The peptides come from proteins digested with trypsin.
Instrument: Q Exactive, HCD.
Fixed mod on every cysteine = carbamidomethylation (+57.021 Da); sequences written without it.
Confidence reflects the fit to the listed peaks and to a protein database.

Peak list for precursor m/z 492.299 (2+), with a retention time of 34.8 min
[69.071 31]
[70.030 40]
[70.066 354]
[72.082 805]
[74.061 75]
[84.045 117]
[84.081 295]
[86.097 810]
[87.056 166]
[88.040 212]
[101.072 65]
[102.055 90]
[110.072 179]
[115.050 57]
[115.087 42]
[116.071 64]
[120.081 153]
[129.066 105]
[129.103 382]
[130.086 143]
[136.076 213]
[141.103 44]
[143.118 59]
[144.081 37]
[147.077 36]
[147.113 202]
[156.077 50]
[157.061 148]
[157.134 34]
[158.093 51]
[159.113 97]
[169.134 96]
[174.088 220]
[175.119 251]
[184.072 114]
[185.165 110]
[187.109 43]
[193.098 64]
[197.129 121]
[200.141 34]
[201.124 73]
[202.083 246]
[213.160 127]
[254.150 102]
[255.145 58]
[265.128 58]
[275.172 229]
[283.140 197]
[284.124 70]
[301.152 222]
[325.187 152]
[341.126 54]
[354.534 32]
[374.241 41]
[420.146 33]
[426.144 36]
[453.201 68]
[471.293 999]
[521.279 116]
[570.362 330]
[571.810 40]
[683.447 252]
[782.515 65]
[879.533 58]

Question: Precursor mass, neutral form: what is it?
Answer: A neutral mass of 982.583 Da follows from (m/z − 1.00728) × 2.

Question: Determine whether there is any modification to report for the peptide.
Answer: The answer is no.

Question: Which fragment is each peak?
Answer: 70.066: imm(P) | 72.082: imm(V) | 84.081: imm(K-NH3) | 86.097: imm(L/I) | 87.056: a1 | 101.072: int(GA-CO) | 129.066: int(GA) | 129.103: y1-H2O | 130.086: y1-NH3 | 147.113: y1 | 159.113: int(SV-CO) | 169.134: int(VP-CO) | 174.088: a2 | 184.072: b2-H2O | 185.165: int(VI-CO) | 187.109: int(SV) | 197.129: int(VP) | 200.141: y2-H2O | 201.124: y2-NH3 | 202.083: b2 | 213.160: int(VI) | 254.150: int(PVG) | 275.172: y3 | 283.140: b3-H2O | 284.124: b3-NH3 | 301.152: b3 | 325.187: int(PVGA) | 374.241: y4 | 471.293: y5 | 570.362: y6 | 683.447: y7 | 782.515: y8

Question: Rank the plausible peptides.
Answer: NSVIVPVGAK (prob. 99%)